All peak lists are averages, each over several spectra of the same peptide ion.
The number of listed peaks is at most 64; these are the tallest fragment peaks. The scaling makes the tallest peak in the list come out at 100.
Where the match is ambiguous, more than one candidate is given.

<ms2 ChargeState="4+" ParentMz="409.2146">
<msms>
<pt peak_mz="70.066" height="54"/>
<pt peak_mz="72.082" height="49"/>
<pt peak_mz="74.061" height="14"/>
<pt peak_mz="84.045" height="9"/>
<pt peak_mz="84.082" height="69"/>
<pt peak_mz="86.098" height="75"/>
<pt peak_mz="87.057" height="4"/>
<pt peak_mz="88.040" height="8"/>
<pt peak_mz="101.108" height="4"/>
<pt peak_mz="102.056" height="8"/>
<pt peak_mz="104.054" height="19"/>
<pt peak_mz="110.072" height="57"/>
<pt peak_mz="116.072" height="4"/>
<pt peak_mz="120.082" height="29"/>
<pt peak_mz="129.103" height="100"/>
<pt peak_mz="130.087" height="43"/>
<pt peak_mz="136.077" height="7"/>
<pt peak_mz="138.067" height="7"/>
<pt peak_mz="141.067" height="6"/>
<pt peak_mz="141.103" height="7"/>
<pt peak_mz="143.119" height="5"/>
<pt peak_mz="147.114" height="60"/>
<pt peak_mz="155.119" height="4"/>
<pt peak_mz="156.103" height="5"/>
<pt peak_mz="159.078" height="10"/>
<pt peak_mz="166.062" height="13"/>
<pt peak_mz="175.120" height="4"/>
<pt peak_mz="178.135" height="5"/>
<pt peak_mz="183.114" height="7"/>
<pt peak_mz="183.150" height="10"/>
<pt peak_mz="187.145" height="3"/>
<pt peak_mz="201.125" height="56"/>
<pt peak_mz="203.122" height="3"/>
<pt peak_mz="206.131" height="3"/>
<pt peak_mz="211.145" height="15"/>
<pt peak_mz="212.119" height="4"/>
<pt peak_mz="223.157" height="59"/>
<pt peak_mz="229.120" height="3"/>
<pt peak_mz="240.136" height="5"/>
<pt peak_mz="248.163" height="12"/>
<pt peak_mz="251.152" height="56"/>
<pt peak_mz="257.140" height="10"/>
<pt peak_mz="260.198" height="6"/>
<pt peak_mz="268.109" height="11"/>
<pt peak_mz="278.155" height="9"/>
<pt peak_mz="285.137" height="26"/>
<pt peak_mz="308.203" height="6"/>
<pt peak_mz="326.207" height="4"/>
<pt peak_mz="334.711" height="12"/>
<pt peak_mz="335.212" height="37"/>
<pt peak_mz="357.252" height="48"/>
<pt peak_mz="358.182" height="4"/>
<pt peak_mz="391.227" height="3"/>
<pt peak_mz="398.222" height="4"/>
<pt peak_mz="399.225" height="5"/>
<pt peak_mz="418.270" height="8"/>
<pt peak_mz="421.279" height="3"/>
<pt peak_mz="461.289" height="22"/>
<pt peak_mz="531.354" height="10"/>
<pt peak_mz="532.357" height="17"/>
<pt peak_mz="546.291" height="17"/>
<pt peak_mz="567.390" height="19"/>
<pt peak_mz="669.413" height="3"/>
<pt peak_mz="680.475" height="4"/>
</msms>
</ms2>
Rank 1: DLGEKPFRADQVMK (prob. 0.90)
Modifications: none | Calculated mass: 1632.8294 Da | From protein: Dual-specificity RNA methyltransferase RlmN (rlmN, P36979) | Protein positions: 34-47 | Species: Escherichia coli | Order not fixed by the main ion series: D1-L2, G3-K5, P6-V12
Fragment assignments:
mz,ion
129.10,y1-H2O
86.10,immonium L/I
84.08,immonium K-NH3
147.11,y1
201.13,a2
70.07,immonium P
72.08,immonium V
130.09,y1-NH3
120.08,immonium F
104.05,immonium M
546.29,y9²⁺
74.06,y1²⁺
84.05,immonium E-H2O
278.16,y2
102.06,immonium E
88.04,a1
101.11,immonium K
229.12,b2

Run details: Source species: Escherichia coli. Fragmentation: HCD.